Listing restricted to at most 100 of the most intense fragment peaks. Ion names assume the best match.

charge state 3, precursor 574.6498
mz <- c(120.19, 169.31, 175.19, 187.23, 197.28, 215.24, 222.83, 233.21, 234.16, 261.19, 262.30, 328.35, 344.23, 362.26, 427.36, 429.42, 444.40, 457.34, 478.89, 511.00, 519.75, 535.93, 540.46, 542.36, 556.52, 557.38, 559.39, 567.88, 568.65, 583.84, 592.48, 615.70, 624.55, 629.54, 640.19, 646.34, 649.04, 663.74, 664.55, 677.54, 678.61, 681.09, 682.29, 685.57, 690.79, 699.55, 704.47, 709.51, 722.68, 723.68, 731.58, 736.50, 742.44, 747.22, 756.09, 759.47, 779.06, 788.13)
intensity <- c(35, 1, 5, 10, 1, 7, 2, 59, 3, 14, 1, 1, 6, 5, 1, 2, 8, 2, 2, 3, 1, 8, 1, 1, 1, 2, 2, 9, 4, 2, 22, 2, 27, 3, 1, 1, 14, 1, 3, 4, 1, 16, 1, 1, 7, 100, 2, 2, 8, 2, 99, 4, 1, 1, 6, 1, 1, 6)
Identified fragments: 175.19 y1 +R, 444.40 y3 +IR, 559.39 y4 +D, 511.00 y8(2+), 567.88 y9(2+) +N, 624.55 y10(2+) +I, 681.09 y11(2+) +I, 731.58 y12(2+) +T, 788.13 y13(2+) +I, 261.19 b2 +FI, 362.26 b3 +T, 344.23 b3-H2O, 233.21 a2, 120.19 immonium F
Best hit: FITIINNM(+15.99)LSDIRR (0.99)
Mods: oxidation on M8 | Elemental formula: C75H128N22O22S | Share of listed intensity explained: 55% | Bonds covered: 9 of 13 | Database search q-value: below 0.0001 | Observed mass: 1720.928 Da

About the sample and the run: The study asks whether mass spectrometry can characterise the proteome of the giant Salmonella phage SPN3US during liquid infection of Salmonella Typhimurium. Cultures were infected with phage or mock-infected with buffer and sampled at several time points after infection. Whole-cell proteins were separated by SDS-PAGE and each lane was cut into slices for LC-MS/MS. Recorded for this sample: organism: Salmonella enterica serovar Typhimurium; material: cells; medium: M9CA medium with glucose. The protease used was trypsin. For these measurements the instrument was Orbitrap Fusion Lumos. Expect fragment mass errors of up to 0.5 m/z.